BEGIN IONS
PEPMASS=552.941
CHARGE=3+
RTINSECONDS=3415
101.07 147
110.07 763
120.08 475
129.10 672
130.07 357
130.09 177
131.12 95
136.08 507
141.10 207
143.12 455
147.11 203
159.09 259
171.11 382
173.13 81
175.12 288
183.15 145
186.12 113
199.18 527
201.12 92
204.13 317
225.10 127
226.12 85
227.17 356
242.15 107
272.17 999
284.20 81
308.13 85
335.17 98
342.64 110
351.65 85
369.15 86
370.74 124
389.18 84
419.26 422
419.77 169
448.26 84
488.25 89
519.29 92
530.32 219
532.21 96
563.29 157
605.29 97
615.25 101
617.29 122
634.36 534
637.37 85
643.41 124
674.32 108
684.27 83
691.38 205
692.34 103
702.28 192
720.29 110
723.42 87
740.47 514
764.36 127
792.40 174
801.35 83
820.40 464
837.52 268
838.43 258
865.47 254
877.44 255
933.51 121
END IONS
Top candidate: HSGSYTSVFKDLMGK (99%)
Calculated mass: 1655.7977 Da
Explained intensity: 36%
Cleavages seen: 11 of 14
Protein's organism: Homo sapiens
Ion assignments:
110.07: imm. H
120.08: imm. F
129.10: y1-18
130.09: y1-17
136.08: imm. Y
147.11: y1
186.12: y2-18
204.13: y2
225.10: b2
308.13: b6-18(2+)
335.17: y3
351.65: b7-18(2+)
369.15: b4
448.26: y4
488.25: KDLM internal
532.21: b5
563.29: y5
605.29: b11(2+)
615.25: b6-18
691.38: y6
702.28: b7-18
720.29: b7
801.35: b8-18
838.43: y7

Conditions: The sample was obtained from Homo sapiens. Recorded for this sample: material: ejaculated spermatozoa. Digestion protease: trypsin. MS2 fragmentation method: HCD.